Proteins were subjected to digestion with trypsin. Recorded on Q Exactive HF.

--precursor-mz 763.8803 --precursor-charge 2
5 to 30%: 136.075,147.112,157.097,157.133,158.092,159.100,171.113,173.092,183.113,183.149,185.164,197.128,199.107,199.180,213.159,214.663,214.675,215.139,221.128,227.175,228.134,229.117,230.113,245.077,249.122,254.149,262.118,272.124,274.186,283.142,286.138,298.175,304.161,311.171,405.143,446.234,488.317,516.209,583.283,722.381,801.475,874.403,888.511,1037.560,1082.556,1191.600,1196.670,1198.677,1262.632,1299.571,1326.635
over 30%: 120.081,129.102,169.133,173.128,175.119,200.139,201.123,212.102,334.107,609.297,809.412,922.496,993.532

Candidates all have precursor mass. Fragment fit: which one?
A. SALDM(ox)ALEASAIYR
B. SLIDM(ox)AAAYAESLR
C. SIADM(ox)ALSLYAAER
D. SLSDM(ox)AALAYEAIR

The answer is C. Compare the matched b and y ions: 4 for A, 4 for B, 10 for C and 4 for D.

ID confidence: 0.99
Marked peaks: 136.075 -> imm(Y), 158.092 -> y1-NH3, 173.128 -> a2, 175.119 -> y1, 183.113 -> b2-H2O, 201.123 -> b2, 254.149 -> b3-H2O, 272.124 -> int AAE, 304.161 -> y2, 334.107 -> int ADM(ox), 405.143 -> int ADM(ox)A, 446.234 -> y4, 516.209 -> b5-H2O, 609.297 -> y5, 722.381 -> y6, 809.412 -> y7, 922.496 -> y8, 993.532 -> y9, 1191.600 -> y11-CH4SO, 1262.632 -> y12-CH4SO, 1326.635 -> y12